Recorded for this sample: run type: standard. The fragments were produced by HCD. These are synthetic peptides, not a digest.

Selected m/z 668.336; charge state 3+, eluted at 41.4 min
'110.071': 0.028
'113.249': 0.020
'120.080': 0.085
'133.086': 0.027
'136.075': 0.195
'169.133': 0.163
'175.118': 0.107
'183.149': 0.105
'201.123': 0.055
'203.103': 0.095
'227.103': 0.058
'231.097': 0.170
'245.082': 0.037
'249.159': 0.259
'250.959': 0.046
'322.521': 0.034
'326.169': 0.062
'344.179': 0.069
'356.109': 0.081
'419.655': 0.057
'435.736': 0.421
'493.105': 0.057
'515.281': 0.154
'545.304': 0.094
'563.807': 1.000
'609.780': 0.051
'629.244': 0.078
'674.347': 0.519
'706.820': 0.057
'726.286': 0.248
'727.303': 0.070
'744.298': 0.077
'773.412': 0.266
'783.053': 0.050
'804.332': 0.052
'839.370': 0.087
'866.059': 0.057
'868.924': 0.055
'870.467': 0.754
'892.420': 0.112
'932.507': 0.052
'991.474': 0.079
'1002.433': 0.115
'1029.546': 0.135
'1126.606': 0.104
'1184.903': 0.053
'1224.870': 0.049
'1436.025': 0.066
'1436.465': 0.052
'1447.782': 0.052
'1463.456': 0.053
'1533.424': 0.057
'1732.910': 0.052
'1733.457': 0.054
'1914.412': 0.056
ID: YIPTEDVSDLPVEEQLR (fairly high)
PTMs: none | Chemical formula: C88H139N21O32 | Bond coverage: 5 of 16 | Neutral mass: 2001.986 Da | Residues whose order the peaks leave open: Y1-L10, E14-L16
Annotation:
* 175.12 = y1
* 545.30 = y4
* 674.35 = y5
* 773.41 = y6
* 870.47 = y7
* 435.74 = y7^2+
* 1002.43 = b9-H2O
* 249.16 = a2
* 326.17 = internal-DLP
* 136.08 = immonium Y